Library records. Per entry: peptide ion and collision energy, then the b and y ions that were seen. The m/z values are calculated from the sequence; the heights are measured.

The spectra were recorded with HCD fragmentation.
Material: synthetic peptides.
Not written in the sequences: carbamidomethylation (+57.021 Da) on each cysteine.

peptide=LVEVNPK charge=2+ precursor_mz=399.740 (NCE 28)
147.11 20 y1
213.16 200 b2
244.17 280 y2
342.20 10 b3
343.20 30 y6++
358.21 110 y3
457.28 140 y4
586.32 999 y5
685.39 350 y6

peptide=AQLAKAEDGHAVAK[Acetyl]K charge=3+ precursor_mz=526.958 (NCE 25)
147.11 60 y1
200.10 450 b2
313.19 140 b3
317.22 30 y2
348.21 60 y6++
376.72 559 y7++
384.22 60 b4
388.26 70 y3
434.24 70 y8++
487.32 170 y4
498.76 20 y9++
511.26 300 b10++
534.28 190 y10++
546.78 180 b11++
558.36 280 y5
596.31 60 b12++
598.33 230 y11++
631.83 20 b13++
633.84 589 y12++
690.39 999 y13++
712.40 40 b7
716.88 120 b14++
752.44 10 y7
754.41 10 y14++
827.43 240 b8
867.47 10 y8
884.45 40 b9

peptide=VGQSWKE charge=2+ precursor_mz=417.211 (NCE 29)
148.06 150 y1
157.10 200 b2
276.16 470 y2
285.16 90 b3
462.23 150 y3
549.27 290 y4
677.33 100 y5
734.35 999 y6

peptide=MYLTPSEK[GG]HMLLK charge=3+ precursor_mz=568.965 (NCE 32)
147.11 230 y1
187.14 100 y3++
260.20 170 y2
295.11 200 b2
373.28 60 y3
408.20 40 b3
504.32 50 y4
509.24 30 b4
550.30 100 y8++
598.83 999 y9++
641.38 80 y5
649.35 310 y10++
693.33 30 b6
705.89 60 y11++
787.42 60 y12++
883.52 60 y6
1012.56 40 y7
1099.59 100 y8
1196.65 240 y9
1297.69 40 y10

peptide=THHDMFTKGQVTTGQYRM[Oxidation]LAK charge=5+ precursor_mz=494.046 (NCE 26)
147.11 333 y1
218.15 95 y2
239.11 285 b2
246.10 428 b4++
311.62 190 b5++
376.17 238 b3
395.18 48 b10+++
461.89 190 b12+++
463.25 48 y7++
491.20 571 b4
491.76 333 y8++
532.96 143 y14+++
542.28 999 y9++
566.64 333 y15+++
592.81 951 y10++
615.66 951 y16+++
622.24 190 b5
641.80 238 b11++
642.34 238 y11++
659.34 238 y17+++
692.33 48 b12++
712.66 143 b18+++
734.88 285 y13++
750.36 95 b19+++